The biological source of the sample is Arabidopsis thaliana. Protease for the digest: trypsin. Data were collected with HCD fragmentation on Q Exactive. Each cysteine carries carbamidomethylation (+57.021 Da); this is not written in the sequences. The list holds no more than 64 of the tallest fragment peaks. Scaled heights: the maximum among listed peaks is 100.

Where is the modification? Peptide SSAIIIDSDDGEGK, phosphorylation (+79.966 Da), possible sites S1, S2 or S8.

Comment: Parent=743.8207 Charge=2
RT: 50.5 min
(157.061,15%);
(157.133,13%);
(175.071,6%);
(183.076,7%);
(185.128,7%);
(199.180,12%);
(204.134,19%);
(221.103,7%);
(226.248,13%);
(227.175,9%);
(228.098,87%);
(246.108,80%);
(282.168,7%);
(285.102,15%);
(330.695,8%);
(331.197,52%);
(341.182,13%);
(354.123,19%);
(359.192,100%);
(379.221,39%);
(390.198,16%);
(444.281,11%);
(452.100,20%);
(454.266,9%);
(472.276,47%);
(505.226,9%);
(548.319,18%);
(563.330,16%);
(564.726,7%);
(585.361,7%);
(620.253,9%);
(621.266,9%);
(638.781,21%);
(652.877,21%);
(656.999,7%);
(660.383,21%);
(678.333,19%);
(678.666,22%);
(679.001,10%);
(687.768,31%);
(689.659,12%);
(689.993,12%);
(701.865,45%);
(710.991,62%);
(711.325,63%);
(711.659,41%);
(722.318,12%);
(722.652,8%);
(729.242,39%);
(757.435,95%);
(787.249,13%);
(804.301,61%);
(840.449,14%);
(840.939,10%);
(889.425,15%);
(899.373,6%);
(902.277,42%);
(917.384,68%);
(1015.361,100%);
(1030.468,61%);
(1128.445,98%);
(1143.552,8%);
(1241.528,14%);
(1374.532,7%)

The modification is on S8: SSAIIIDS(ph)DDGEGK. The fragment evidence, b4 at 359.192, y9 at 1015.361 and y10 at 1128.445, agrees with S8 but not with S2. Judged by b4 at 359.192, y9 at 1015.361 and y10 at 1128.445, the fit is to S8 and not to S1.

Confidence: 99%
Peaks accounted for: 359.19: b4; 1015.36: y9; 1128.45: y10; 228.10: b3-H2O; 246.11: b3; 917.38: y9-H3PO4; 1030.47: y10-H3PO4; 804.30: y8-H3PO4; 331.20: a4; 472.28: b5; 902.28: y8; 204.13: y2; 390.20: y4; 157.06: b2-H2O; 1241.53: y11; 787.25: y7; 157.13: internal AI-CO; 341.18: b4-H2O; 199.18: internal II-CO; 444.28: a5; 454.27: b5-H2O; 505.23: y5; 227.18: internal II; 621.27: y11 2+; 620.25: y6; 1143.55: y11-H3PO4; 585.36: b6; 185.13: internal AI; 564.73: y10 2+; 175.07: b2